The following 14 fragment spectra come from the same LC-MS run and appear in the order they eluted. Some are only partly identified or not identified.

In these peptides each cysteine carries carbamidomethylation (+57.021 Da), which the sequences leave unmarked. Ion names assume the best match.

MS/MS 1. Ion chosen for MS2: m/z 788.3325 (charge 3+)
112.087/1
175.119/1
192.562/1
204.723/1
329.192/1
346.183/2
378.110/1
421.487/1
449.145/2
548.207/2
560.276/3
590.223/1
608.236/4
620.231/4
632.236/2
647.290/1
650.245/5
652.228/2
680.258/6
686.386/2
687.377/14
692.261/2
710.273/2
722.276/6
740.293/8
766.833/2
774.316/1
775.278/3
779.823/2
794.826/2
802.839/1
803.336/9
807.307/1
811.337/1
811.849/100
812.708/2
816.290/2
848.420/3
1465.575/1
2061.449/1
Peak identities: nothing assigned
Best candidate: unidentified

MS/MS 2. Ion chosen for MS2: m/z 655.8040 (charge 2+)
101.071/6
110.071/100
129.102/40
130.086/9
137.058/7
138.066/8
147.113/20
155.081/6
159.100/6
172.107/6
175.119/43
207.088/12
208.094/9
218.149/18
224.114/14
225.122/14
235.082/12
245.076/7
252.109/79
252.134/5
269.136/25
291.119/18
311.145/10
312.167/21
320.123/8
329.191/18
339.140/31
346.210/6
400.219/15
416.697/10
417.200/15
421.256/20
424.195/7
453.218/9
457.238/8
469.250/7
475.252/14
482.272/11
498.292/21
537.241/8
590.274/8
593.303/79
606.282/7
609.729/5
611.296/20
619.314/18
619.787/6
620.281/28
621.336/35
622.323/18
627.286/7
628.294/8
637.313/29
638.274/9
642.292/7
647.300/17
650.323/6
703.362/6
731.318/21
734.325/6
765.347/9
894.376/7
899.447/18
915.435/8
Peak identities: nothing assigned
Best candidate: no confident match

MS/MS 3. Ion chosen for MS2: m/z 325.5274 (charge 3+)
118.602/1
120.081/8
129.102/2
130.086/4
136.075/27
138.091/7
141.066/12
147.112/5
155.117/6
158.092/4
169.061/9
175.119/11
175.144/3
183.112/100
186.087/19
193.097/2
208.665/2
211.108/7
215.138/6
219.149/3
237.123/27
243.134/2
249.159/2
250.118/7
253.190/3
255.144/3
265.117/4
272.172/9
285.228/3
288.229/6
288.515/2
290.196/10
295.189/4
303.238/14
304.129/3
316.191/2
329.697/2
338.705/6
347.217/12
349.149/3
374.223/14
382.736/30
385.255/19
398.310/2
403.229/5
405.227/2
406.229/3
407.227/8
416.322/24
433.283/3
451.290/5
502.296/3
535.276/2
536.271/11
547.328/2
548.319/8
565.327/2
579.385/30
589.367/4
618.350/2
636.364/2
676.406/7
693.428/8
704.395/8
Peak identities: nothing assigned
Best candidate: unidentified

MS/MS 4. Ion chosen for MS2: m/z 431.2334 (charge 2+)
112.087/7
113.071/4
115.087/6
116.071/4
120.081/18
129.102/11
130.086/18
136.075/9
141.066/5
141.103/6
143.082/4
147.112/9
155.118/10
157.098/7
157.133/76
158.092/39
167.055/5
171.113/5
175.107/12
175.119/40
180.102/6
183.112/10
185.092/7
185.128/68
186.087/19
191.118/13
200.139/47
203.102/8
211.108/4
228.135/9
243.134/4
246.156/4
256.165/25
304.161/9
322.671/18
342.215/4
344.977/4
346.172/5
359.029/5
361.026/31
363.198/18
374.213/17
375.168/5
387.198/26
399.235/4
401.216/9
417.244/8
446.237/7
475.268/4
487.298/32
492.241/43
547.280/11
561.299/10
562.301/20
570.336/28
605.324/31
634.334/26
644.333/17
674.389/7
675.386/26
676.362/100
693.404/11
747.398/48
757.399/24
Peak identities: y1 = 175.119 | y2 = 246.156 | y3 = 374.213 | y4 = 487.298 | y5 = 634.334 | b2 = 228.135 | b3 = 375.168 | y1-NH3 = 158.092 | y5-CH4SO = 570.336 | b2-NH3 = 211.108 | a2 = 200.139 | prec-CH4SO++ = 399.235 | imm(R-NH3) = 112.087
Best candidate: NLM[Oxidation]IQAR
Reliability: 0.80
Alternatives: none in contention
Probable co-eluting peptide: LAALESTR (2+, m/z 430.75): b2 = 185.128 | b3 = 256.165 | y3 = 363.198 | y4 = 492.241 | y5 = 605.324 | y6 = 676.362 | y7 = 747.398

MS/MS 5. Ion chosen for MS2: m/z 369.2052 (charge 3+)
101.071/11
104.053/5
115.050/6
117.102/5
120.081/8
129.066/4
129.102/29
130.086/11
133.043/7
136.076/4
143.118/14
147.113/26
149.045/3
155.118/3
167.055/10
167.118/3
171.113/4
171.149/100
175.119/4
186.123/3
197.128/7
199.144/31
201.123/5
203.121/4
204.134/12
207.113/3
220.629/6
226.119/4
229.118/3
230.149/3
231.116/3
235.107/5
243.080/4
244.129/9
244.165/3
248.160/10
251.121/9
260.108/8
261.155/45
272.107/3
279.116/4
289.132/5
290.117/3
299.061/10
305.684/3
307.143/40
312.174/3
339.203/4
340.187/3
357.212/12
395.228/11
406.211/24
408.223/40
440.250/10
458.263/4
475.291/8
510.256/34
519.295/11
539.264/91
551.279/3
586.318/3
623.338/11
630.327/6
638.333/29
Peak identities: nothing assigned
Best candidate: unknown

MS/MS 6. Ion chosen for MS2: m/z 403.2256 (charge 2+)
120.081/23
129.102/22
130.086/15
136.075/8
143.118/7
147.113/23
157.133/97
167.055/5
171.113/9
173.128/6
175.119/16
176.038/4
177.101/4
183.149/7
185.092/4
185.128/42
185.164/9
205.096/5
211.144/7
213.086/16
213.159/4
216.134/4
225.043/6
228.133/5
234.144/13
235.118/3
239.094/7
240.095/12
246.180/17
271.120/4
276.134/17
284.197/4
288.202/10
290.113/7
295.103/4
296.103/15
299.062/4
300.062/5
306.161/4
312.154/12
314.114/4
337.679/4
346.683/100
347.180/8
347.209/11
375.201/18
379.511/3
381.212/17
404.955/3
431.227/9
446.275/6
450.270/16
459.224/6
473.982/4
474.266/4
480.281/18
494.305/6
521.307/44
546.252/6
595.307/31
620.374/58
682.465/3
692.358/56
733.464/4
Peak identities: y1 = 147.113 | y2 = 234.144 | y3 = 381.212 | y4 = 480.281 | y5 = 595.307 | y6 = 692.358 | y6++ = 346.683 | b2 = 211.144 | y1-H2O = 129.102 | y1-NH3 = 130.086 | y2-H2O = 216.134 | y6-H2O++ = 337.679 | a2 = 183.149 | internal PDV = 312.154 | internal PDVF = 459.224 | internal PDVFS = 546.252 | imm(F) = 120.081
Best candidate: LPDVFSK
Reliability: 0.98
Alternatives: none in contention
Probable co-eluting peptide: ALVAGFVK (2+, m/z 402.75): b2 = 185.128 | y2 = 246.180 | b3 = 284.197 | y4 = 450.270 | y5 = 521.307 | y6 = 620.374

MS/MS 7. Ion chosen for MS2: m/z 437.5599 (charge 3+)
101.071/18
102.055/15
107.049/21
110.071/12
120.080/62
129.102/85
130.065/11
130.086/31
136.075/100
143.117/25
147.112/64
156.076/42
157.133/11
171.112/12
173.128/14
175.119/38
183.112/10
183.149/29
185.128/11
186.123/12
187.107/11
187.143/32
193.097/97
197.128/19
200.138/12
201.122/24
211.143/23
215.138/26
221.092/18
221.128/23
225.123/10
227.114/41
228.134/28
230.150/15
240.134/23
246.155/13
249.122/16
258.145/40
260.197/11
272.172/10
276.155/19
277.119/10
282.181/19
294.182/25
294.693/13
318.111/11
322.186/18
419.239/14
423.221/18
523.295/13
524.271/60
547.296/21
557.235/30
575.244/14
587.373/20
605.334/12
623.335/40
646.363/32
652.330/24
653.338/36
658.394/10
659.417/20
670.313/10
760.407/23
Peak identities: y1 = 147.112 | y2 = 276.155 | y3 = 423.221 | y4 = 524.271 | y5 = 623.335 | b2 = 258.145 | b5 = 575.244 | y1-H2O = 129.102 | y1-NH3 = 130.086 | y5-H2O = 605.334 | b2-H2O = 240.134 | b5-H2O = 557.235 | b6-H2O = 670.313 | a1 = 102.055 | a2 = 230.150 | internal MDA = 318.111 | imm(F) = 120.080
Best candidate: EKMDAIVTFEK
Reliability: 0.98
Alternatives: none in contention

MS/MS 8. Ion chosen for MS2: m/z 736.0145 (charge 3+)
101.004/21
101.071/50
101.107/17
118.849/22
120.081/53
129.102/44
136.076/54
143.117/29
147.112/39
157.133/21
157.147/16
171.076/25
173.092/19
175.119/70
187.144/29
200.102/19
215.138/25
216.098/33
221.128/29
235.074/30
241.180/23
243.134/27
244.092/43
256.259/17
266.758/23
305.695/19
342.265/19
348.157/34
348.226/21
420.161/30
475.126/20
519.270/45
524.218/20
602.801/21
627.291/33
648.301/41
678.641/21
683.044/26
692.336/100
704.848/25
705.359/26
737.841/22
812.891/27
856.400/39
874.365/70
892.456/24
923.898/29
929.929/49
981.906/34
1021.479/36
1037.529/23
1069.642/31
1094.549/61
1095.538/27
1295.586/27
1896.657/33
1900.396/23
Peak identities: y1 = 147.112 | y8 = 892.456 | y10 = 1094.549 | y13 = 1295.586 | y13++ = 648.301 | y14++ = 704.848 | y16++ = 812.891 | y17++ = 856.400 | y18++ = 929.929 | b2 = 235.074 | b3 = 348.157 | y1-H2O = 129.102 | y20-NH3++ = 1021.479 | b2-CH4SO = 171.076 | imm(Q) = 101.071 | imm(K) = 101.107 | imm(F) = 120.081
Best candidate: M[Oxidation]SLFSSEIGGSSDSDKQLSSK
Reliability: 0.90
Alternatives: none in contention

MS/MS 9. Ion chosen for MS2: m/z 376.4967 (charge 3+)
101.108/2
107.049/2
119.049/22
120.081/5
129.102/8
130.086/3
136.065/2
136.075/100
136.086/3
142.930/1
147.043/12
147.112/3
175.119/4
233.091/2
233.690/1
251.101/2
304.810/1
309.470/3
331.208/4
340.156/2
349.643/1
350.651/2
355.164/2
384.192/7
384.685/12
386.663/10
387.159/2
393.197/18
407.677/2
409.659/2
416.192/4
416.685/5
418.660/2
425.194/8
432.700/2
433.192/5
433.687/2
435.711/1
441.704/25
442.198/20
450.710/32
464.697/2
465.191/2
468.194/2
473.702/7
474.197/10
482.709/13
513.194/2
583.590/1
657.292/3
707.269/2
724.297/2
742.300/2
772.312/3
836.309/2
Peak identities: nothing assigned
Best candidate: none found

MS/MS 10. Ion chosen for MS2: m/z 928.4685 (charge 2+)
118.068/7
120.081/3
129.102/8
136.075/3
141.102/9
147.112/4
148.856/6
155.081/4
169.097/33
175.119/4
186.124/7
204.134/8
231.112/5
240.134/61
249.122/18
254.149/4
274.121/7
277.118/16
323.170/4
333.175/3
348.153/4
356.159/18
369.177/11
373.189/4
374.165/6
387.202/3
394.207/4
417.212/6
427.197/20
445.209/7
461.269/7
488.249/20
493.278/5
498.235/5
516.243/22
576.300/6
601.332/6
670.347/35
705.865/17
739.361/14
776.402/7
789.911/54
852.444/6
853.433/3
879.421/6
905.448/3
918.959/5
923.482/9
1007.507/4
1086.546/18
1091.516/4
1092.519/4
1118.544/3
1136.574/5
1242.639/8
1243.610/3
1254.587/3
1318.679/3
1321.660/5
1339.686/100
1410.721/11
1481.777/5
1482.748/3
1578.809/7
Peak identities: nothing assigned
Best candidate: no confident match

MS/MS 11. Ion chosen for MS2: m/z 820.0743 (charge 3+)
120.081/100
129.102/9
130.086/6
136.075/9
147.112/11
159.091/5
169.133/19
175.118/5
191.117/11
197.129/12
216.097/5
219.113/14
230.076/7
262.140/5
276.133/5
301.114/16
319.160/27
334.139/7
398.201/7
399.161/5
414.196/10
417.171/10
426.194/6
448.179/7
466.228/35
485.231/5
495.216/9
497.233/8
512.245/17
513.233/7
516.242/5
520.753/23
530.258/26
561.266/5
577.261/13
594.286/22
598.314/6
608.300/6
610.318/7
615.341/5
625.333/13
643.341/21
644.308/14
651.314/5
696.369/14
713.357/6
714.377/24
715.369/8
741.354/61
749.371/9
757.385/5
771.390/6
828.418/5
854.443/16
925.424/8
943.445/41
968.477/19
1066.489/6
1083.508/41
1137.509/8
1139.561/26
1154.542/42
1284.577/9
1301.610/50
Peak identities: nothing assigned
Best candidate: unidentified

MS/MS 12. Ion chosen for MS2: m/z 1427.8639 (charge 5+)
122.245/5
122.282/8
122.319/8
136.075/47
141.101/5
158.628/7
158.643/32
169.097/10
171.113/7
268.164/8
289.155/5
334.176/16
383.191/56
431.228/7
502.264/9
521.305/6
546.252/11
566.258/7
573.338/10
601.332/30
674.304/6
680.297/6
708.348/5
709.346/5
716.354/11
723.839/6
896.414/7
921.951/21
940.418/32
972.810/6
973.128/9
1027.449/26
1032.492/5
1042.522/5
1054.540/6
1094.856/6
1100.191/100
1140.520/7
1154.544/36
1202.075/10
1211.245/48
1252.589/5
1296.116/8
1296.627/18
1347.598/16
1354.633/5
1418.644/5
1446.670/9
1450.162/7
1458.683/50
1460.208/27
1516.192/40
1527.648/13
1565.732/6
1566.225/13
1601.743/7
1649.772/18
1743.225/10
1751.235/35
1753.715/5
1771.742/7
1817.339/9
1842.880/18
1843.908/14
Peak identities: nothing assigned
Best candidate: unknown

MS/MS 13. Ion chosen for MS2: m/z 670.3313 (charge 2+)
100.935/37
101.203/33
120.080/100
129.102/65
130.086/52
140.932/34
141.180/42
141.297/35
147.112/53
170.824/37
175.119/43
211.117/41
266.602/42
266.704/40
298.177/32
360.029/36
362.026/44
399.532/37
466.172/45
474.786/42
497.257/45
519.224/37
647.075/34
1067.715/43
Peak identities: nothing assigned
Best candidate: unknown

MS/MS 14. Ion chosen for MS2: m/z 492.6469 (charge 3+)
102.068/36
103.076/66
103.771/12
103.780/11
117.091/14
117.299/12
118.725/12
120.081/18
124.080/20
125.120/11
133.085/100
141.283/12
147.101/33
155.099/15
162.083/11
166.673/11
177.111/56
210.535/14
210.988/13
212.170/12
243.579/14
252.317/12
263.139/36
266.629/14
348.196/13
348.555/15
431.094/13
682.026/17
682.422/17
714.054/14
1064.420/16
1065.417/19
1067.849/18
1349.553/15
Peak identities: nothing assigned
Best candidate: unidentified

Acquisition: The sample analysed here came from Marchantia polymorpha. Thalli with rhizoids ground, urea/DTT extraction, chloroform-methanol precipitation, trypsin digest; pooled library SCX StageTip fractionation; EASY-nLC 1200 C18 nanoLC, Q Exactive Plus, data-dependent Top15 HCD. Sample details: run type: fraction series; material: thallus with rhizoids; pooled conditions: Tak-1, Tak-2, Mpfer-1, Mpmri-1; extract: strong cation exchange fractionation; fraction: SCX fraction 7. Proteins were cut into peptides with trypsin. Which instrument and fragmentation? Q Exactive Plus and HCD.